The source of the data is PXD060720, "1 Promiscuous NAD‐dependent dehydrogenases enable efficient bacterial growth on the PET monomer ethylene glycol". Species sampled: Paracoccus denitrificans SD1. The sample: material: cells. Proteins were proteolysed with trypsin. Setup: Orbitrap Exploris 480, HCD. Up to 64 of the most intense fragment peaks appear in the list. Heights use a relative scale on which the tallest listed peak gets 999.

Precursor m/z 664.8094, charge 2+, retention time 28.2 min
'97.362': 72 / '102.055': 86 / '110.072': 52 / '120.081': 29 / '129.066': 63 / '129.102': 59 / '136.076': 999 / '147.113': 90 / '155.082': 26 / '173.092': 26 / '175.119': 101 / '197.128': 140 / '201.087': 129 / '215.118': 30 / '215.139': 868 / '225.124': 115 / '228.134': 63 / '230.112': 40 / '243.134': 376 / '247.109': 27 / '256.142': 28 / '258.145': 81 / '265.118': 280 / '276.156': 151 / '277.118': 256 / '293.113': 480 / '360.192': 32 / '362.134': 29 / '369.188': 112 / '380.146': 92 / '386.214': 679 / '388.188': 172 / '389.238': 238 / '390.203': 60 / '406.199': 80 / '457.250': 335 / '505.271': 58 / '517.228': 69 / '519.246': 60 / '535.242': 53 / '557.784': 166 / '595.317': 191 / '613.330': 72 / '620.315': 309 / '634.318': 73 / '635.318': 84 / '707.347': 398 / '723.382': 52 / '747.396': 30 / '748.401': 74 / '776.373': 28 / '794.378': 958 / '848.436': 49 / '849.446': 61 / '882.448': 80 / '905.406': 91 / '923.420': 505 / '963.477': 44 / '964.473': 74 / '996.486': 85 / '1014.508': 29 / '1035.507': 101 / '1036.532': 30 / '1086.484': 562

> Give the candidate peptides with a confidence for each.
EIYESSYAPGGR (almost certain)

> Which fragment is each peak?
y1 at 175.12 | y4 at 386.21 | y5 at 457.25 | y6 at 620.32 | y7 at 707.35 | y8 at 794.38 | y9 at 923.42 | y10 at 1086.48 | b2 at 243.13 | b3 at 406.20 | b4 at 535.24 | y4-NH3 at 369.19 | y8-H2O at 776.37 | y9-H2O at 905.41 | b2-H2O at 225.12 | b3-H2O at 388.19 | b4-H2O at 517.23 | a1 at 102.06 | a2 at 215.14 | internal PG at 155.08 | internal YES-H2O at 362.13 | internal YES at 380.15 | immonium Y at 136.08
Probable co-eluting peptide: EYADTLETAGTR (2+, m/z 663.81): b2 at 293.11 | y5 at 505.27 | y6 at 634.32 | y7 at 747.40 | y9 at 963.48